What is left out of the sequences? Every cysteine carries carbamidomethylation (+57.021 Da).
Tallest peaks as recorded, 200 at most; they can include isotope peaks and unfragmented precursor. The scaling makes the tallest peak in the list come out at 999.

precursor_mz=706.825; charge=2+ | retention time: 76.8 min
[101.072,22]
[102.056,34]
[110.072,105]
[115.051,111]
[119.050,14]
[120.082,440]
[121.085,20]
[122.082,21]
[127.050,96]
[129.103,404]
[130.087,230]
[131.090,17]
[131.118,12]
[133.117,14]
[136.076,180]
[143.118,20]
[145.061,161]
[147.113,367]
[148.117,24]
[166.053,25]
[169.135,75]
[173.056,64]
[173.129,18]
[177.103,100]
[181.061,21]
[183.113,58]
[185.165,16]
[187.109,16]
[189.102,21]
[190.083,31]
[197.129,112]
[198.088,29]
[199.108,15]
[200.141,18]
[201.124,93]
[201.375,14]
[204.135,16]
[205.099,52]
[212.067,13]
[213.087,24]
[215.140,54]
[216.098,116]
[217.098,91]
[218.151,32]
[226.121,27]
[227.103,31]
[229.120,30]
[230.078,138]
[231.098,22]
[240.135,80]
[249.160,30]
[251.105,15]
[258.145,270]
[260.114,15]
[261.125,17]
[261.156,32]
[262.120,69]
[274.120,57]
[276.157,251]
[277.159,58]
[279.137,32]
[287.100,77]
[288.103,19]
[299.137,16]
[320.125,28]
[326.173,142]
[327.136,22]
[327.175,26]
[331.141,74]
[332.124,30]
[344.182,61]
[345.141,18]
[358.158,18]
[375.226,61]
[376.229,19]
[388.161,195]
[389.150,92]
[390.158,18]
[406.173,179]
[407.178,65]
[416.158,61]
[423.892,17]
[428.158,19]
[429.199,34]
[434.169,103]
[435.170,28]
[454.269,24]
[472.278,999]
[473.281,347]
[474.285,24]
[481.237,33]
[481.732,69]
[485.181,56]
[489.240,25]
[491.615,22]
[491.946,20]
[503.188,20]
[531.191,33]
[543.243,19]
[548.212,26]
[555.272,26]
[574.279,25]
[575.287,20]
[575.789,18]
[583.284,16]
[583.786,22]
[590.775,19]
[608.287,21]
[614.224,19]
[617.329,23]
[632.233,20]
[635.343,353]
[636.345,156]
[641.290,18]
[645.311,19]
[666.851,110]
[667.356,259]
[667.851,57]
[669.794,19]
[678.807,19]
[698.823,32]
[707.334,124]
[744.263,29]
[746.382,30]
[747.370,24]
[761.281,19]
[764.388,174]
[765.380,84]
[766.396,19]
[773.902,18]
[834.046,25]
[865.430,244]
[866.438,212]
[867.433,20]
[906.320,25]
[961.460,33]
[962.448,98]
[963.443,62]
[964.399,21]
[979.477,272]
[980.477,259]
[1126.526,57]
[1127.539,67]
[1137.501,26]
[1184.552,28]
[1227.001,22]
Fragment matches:
147.113	y1
276.157	y2
375.226	y3
472.278	y4
635.343	y5
764.388	y6
865.430	y7
979.477	y8
115.051	b2
230.078	b3
287.100	b4
434.169	b5
548.212	b6
129.103	y1-H2O
130.087	y1-NH3
258.145	y2-H2O
454.269	y4-H2O
617.329	y5-H2O
746.382	y6-H2O
961.460	y8-H2O
962.448	y8-NH3
481.237	y8-H2O^2
481.732	y8-NH3^2
583.284	y10-H2O^2
641.290	y11-NH3^2
669.794	y12-NH3^2
212.067	b3-H2O
416.158	b5-H2O
531.191	b6-NH3
632.233	b7-NH3
761.281	b8-NH3
406.173	a5
145.061	internal GN(deam)-CO
169.135	internal PV-CO
173.056	internal GN(deam)
177.103	internal GF-CO
197.129	internal PV
198.088	internal NT-H2O
201.124	internal VE-CO
205.099	internal GF
213.087	internal TE-H2O
216.098	internal NT
229.120	internal VE
231.098	internal TE
261.125	internal YP
262.120	internal FN
320.125	internal N(deam)GF
326.173	internal PVE
345.141	internal NTE
489.240	internal EYPV
102.056	imm. E
120.082	imm. F
136.076	imm. Y
121.085	imm. F M+1
131.090	y1-NH3 M+1
148.117	y1 M+1
277.159	y2 M+1
288.103	b4 M+1
327.175	internal PVE M+1
376.229	y3 M+1
407.178	a5 M+1
435.170	b5 M+1
473.281	y4 M+1
474.285	y4 M+2
583.786	y10-H2O^2 M+1
636.345	y5 M+1
866.438	y7 M+1
963.443	y8-NH3 M+1
980.477	y8 M+1
ID: GGN(deam)GFNTEYPVEK (0.99)
Modified residues: deamidation on N3
Molecular formula: C62H89N15O23
Theoretical neutral mass: 1411.6256 Da
Bond coverage: 11 of 12
Precursor neutral mass: 1411.635 Da
Order not shown by the fragments: none

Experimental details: The specimen is from Homo sapiens. The experiment used HCD for fragmentation.